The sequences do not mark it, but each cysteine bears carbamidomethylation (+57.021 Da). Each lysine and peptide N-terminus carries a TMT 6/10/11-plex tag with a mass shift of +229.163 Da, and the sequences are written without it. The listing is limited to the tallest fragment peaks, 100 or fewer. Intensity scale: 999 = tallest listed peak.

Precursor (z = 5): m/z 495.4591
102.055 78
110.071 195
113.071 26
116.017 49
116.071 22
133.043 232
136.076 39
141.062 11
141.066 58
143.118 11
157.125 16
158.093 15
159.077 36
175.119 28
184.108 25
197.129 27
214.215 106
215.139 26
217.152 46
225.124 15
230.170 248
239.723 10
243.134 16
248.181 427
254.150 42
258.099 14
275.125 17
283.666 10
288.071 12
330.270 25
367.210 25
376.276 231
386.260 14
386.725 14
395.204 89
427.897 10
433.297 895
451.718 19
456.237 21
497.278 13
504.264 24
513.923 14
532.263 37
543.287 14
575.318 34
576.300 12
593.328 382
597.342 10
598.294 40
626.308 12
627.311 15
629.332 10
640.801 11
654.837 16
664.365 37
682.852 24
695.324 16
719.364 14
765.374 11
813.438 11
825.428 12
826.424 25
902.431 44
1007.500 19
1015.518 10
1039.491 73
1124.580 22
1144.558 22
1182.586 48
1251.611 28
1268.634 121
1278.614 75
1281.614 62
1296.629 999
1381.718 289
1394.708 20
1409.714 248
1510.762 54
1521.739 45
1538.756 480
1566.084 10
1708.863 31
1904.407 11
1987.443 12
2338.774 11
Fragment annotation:
ion	m/z
y1 +K	376.276
y2 +G	433.297
y2^2+	217.152
y3 +C	593.328
y4 +A	664.365
b9	1182.586
b10 +N	1296.629
b11 +I	1409.714
b12 +E	1538.756
b13^2+ +L	826.424
b14 +G	1708.863
y3-H2O	575.318
y3-NH3	576.300
b10-H2O	1278.614
b12-NH3	1521.739
a10	1268.634
a11	1381.718
a12	1510.762
int GT-H2O	141.066
int GT	159.077
int IE-CO	215.139
int IE-H2O	225.124
int IE	243.134
int HH	275.125
imm(E)	102.055
imm(H)	110.071
imm(C(cam))	133.043
imm(Y)	136.076
whole tag	230.170
Proposed sequence: TGVHHYSGNNIELGTACGK
Match probability: 99%
Other contenders: n/a
PTMs: only the fixed ones; Chemical formula: C100[13C]8H171N29[15N]2O33S; Calculated mass: 2472.2585 Da; Precursor error: +0.2 ppm; Share of listed intensity explained: 74%; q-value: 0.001; Precursor neutral mass: 2472.259 Da; Residues whose order the peaks leave open: T1-N9

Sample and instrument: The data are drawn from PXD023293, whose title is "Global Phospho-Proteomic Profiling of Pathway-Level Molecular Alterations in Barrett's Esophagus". The analysed material came from Homo sapiens. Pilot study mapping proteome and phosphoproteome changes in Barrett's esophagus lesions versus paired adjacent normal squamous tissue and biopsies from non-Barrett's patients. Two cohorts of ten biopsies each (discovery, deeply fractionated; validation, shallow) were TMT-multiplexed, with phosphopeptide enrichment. Sample conditions: material: esophageal biopsy; multiplexed: Barrett's esophagus, paired adjacent normal and non-Barrett's control biopsies. Digest: trypsin. Measured on Q Exactive HF-X. Charge deconvolution was applied to those fragments whose charge was readable.